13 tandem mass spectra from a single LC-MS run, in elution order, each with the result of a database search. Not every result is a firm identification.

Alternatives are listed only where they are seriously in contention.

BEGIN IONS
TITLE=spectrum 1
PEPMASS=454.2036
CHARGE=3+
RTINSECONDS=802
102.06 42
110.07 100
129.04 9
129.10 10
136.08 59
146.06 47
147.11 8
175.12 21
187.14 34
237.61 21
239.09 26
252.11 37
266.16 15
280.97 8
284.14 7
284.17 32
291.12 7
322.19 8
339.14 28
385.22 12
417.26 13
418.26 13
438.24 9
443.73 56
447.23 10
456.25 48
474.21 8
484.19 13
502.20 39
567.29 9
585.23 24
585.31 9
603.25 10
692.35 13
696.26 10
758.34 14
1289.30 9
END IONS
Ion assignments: none made
Likeliest peptide: none found

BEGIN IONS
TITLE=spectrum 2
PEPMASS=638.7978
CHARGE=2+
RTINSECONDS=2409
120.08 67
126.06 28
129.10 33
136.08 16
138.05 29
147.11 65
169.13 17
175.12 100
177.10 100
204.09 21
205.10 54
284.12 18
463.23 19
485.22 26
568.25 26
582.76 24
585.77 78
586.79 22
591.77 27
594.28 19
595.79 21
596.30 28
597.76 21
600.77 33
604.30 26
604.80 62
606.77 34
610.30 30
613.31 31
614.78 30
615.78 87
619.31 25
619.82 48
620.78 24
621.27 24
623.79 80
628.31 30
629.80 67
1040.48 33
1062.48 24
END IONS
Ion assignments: none made
Likeliest peptide: unassigned

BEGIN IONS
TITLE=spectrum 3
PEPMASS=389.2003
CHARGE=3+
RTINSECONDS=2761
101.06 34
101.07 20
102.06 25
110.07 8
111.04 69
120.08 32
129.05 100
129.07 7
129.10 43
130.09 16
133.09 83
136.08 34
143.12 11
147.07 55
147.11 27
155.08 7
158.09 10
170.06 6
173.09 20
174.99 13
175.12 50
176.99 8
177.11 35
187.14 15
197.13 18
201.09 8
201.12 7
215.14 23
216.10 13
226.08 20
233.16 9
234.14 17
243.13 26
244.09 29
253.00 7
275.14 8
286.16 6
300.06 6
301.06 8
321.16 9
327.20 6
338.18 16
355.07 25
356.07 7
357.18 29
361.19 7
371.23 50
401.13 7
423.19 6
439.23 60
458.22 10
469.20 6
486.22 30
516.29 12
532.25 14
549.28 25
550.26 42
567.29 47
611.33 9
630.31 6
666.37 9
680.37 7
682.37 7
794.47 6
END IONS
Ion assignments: none made
Likeliest peptide: no confident match

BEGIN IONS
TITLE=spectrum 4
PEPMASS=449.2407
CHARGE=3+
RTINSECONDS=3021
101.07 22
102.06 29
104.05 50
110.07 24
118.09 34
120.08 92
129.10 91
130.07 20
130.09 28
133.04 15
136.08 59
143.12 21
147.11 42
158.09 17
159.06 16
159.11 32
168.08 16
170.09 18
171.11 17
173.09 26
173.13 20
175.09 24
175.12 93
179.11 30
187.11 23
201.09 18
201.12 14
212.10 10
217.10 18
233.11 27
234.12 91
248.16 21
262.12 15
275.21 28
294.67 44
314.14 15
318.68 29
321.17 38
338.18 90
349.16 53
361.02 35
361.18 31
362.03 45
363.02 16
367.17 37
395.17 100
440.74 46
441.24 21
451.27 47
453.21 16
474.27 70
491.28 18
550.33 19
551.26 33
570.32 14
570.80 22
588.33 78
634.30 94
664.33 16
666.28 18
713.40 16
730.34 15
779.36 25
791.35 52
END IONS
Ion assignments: none made
Likeliest peptide: no reliable match

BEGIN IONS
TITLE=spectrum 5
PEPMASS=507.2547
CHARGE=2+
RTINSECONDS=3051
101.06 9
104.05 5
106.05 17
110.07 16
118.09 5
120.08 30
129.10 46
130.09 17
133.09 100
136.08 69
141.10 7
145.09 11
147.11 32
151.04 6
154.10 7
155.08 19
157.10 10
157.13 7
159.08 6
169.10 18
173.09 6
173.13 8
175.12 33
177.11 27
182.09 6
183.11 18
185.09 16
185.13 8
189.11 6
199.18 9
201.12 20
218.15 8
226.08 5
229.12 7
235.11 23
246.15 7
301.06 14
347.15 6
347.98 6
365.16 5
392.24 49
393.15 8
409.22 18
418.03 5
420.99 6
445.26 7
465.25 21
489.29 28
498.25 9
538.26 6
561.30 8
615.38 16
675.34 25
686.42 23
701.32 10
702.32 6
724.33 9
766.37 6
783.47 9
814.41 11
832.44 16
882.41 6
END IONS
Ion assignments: 175.12 (y1 +R) | 246.15 (y2 +A) | 409.22 (y3 +Y) | 538.26 (y4 +E) | 701.32 (y5 +Y) | 814.41 (y6 +L) | 182.09 (b2-H2O) | 498.25 (prec-H2O^2) | 136.08 (imm Y)
Likeliest peptide: QALYEYAR
How sure: fairly confident, 95%
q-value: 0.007
From protein: Lipid droplet-regulating VLDL assembly factor AUP1 (AUP1, Q9Y679)
Order not shown by the fragments: Q1-A2

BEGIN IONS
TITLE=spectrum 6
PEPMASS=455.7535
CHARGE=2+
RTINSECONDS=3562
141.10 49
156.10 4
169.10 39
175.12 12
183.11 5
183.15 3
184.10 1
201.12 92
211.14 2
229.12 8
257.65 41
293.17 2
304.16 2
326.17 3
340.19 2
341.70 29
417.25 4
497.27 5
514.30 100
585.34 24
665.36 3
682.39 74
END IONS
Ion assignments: 175.12 (y1 +R) | 304.16 (y2 +E) | 417.25 (y3 +I) | 514.30 (y4 +P) | 257.65 (y4^2) | 585.34 (y5 +A) | 293.17 (y5^2) | 682.39 (y6 +P) | 341.70 (y6^2) | 229.12 (b2 +DL) | 326.17 (b3 +P) | 497.27 (y4-NH3) | 665.36 (y6-NH3) | 201.12 (a2) | 141.10 (int PA-CO) | 169.10 (int PA) | 183.15 (int LP-CO) | 211.14 (int LP) | 340.19 (int PIE)
Likeliest peptide: DLPAPIER
How sure: fairly confident, 95%
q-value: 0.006
Order not shown by the fragments: D1-L2

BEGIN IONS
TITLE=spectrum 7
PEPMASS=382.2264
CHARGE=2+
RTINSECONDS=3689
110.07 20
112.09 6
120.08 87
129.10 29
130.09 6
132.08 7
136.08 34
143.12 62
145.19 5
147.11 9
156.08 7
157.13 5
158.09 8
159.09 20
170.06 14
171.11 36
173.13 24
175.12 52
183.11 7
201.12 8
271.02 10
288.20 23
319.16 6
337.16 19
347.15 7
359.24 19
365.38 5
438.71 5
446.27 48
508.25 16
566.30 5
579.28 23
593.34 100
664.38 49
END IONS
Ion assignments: 175.12 (y1 +R) | 288.20 (y2 +I) | 359.24 (y3 +A) | 446.27 (y4 +S) | 593.34 (y5 +F) | 664.38 (y6 +A) | 171.11 (b2 +VA) | 158.09 (y1-NH3) | 143.12 (a2) | 112.09 (imm R-NH3) | 120.08 (imm F)
Likeliest peptide: VAFSAIR
How sure: fairly confident, 95%
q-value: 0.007
From protein: Cerebellin-1 (CBLN1, P23435)
Order not shown by the fragments: none

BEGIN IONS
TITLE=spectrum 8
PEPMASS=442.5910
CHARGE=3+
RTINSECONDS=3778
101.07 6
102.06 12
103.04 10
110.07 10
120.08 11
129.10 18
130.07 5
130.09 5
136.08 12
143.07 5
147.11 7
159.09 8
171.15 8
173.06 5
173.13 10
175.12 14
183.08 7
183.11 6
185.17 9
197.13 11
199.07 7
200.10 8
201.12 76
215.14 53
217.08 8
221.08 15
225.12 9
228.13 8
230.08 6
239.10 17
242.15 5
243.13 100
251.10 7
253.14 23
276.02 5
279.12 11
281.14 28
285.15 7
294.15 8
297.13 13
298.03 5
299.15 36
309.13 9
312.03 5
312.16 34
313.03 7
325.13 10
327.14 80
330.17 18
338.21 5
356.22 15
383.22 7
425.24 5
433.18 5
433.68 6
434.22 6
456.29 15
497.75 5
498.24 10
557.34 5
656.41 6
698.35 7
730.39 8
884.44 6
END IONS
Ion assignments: none made
Likeliest peptide: none found

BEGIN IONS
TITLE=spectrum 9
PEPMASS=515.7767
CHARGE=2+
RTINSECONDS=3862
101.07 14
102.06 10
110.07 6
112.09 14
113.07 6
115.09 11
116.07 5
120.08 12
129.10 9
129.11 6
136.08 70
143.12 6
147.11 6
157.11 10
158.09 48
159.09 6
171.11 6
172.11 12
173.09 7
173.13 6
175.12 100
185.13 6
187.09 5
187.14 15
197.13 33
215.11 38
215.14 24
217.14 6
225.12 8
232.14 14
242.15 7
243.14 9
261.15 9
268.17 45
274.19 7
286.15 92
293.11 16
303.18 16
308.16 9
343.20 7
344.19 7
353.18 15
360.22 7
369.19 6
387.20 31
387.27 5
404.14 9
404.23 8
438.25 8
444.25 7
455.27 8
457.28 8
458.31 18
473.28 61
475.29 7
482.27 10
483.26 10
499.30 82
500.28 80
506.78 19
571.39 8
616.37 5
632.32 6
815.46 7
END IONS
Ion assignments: 175.12 (y1 +R) | 274.19 (y2 +V) | 387.27 (y3 +L) | 458.31 (y4 +A) | 571.39 (y5 +L) | 815.46 (y7 +DE) | 157.11 (y1-H2O) | 158.09 (y1-NH3) | 101.07 (a1) | 506.78 (prec-H2O^2) | 102.06 (imm E) | 112.09 (imm R-NH3) | 129.11 (imm R)
Likeliest peptide: QSDELALVR
How sure: leaning, 75%
Other contenders: something unlisted (doubtful, 25%)

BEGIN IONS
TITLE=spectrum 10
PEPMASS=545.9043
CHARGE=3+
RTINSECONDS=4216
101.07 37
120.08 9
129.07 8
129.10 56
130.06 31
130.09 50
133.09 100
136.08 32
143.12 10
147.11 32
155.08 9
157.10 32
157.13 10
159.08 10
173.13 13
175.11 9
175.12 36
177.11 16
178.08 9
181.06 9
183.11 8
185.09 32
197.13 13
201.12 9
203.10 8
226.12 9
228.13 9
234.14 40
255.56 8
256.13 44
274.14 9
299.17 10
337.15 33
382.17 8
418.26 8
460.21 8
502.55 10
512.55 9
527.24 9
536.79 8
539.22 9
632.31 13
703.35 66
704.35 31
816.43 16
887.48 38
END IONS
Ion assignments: none made
Likeliest peptide: no peptide assigned

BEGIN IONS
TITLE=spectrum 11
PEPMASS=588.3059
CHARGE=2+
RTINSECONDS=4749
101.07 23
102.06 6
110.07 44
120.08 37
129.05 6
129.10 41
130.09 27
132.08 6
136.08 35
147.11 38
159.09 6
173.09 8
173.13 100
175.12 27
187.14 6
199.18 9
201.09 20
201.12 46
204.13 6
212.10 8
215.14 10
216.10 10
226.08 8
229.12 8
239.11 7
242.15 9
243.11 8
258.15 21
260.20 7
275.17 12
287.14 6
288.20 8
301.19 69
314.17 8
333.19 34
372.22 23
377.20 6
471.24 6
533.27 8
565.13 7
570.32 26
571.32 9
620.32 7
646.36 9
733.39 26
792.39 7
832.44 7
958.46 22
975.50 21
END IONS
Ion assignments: 147.11 (y1 +K) | 333.19 (y2 +W) | 533.27 (y4 +AE) | 646.36 (y5 +L) | 733.39 (y6 +S) | 975.50 (y8 +NQ) | 201.12 (b2 +SL) | 129.10 (y1-H2O) | 130.09 (y1-NH3) | 958.46 (y8-NH3) | 173.13 (a2) | 314.17 (int LAE) | 101.07 (imm Q) | 102.06 (imm E) | 159.09 (imm W)
Likeliest peptide: SLNQSLAEWK
How sure: fairly confident, 95%
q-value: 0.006
From protein: Sodium/potassium-transporting ATPase subunit beta-3 (ATP1B3, P54709)
Order not shown by the fragments: S1-L2, N3-Q4, A7-E8

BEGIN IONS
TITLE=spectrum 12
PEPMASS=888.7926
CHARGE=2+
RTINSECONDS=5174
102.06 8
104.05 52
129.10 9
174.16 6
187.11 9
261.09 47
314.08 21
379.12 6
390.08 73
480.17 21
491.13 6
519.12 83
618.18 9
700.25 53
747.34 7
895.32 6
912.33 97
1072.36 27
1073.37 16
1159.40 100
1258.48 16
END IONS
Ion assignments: none made
Likeliest peptide: unassigned

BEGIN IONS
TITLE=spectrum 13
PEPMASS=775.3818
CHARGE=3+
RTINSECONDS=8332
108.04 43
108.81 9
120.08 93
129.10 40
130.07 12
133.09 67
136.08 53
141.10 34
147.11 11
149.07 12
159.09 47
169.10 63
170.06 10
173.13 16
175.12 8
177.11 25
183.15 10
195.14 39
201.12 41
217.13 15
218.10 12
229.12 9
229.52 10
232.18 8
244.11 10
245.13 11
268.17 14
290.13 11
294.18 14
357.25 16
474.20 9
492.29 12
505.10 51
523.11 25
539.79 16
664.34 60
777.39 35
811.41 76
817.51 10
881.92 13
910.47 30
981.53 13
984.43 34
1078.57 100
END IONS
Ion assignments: 175.12 (y1 +R) | 492.29 (y4 +FLG) | 664.34 (y6 +GD) | 811.41 (y7 +F) | 910.47 (y8 +V) | 981.53 (y9 +A) | 1078.57 (y10 +P) | 539.79 (y10^2) | 229.12 (b2 +VE) | 984.43 (b10-H2O) | 201.12 (a2) | 268.17 (int PAV) | 120.08 (imm F)
Likeliest peptide: VEESTQVGGDPFPAVFGDFLGR
How sure: fairly confident, 90%
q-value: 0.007
From protein: Filamin-C (FLNC, Q14315)
Order not shown by the fragments: V1-E2, E3-F12, G17-D18, F19-G21

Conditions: The specimen is from Homo sapiens. Experimental condition: strain: Saos-2; material: cells; extract: co-immunoprecipitate. The digest was prepared with trypsin. Tandem mass spectra were obtained on Q Exactive HF by means of HCD fragmentation.